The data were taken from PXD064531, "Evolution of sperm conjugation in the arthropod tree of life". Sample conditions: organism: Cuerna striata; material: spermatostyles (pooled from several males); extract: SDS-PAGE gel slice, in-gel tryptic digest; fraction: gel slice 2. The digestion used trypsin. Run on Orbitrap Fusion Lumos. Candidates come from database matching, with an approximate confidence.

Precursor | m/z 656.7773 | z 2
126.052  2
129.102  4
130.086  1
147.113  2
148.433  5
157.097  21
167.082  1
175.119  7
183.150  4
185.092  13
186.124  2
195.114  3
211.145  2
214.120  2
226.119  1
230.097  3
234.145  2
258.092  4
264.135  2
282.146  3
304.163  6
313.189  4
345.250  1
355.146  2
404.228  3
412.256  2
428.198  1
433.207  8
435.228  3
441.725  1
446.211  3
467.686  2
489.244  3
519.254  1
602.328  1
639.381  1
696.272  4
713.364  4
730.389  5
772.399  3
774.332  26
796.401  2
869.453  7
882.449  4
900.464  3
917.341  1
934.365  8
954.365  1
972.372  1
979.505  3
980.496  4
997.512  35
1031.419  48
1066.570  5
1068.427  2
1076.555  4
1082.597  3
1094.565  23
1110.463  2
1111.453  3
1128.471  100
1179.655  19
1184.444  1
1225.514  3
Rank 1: SPPPC(+57.02)PEDEER
P(correct): 0.99
Lower-ranked matches: none found
Molecular formula: C53H81N15O22S | Theoretical neutral mass: 1311.5401 Da | Error: -0.1 ppm | Share of listed intensity explained: 60% | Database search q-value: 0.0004 | Protein: Uncharacterized protein (g.33582, A0A1B6FRK8) | Residues: 53-63 | Specificity: one end was not made by the enzyme | Residues the ladder does not order: P6-D8
Fragment matches: y9 1128.471 | y8 1031.419 | y6 774.332 | a2 157.097 | b2 185.092 | y7 934.365 | y3 433.207 | y1 175.119 | y2 304.163 | int. PPC(+57.02)PED 696.272 | int. PC(+57.02) 258.092 | b3 282.146 | int. PP 195.114 | y9-NH3 1111.453 | y10 1225.514 | int. PC(+57.02)-CO 230.097 | int. PPC(+57.02) 355.146 | b3-H2O 264.135 | y9-H2O 1110.463 | y7++ 467.686 | y7-NH3 917.341 | b2-H2O 167.082